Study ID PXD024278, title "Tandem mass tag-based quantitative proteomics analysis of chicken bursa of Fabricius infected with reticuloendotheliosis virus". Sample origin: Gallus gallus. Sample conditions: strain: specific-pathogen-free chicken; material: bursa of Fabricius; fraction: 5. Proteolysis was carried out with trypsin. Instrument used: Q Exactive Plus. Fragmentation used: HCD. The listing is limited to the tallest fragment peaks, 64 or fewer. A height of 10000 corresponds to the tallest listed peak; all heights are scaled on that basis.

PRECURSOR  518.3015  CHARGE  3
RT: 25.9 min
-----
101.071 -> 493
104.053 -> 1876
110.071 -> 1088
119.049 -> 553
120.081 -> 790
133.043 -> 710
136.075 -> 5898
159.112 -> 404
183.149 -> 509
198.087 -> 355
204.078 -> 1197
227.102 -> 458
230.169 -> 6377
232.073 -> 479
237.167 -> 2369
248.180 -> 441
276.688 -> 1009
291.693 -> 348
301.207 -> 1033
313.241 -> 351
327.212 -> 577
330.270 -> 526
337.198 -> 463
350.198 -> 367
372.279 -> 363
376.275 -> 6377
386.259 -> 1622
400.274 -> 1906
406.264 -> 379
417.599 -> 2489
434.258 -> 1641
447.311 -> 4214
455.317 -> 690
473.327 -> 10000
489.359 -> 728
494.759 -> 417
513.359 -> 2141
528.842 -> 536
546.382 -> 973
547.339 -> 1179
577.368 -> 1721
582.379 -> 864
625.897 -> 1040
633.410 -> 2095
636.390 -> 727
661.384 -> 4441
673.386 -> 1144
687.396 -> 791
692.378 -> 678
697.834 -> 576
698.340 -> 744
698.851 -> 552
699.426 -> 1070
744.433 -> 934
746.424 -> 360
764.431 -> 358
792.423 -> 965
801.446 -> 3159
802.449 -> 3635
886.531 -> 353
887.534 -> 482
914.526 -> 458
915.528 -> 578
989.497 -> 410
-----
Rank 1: (tmt)-GFINMQSVAK(tmt) [high]
Mods: a TMT 6/10/11-plex tag on the N-terminus and a TMT 6/10/11-plex tag on K10
Mass error: -1.4 ppm
Matched intensity: 35%
Bond coverage: 8 of 9
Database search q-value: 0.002
Organism: Gallus gallus
Matched peaks: 230.169 -> whole tag | 376.275 -> y1 | 661.384 -> b4 | 447.311 -> y2 | 633.410 -> y4 | 104.053 -> immonium M | 434.258 -> b2 | 547.339 -> b3 | 546.382 -> y3 | 792.423 -> b5 | 120.081 -> immonium F | 101.071 -> immonium Q | 989.497 -> b7-18 | 406.264 -> a2 | 764.431 -> a5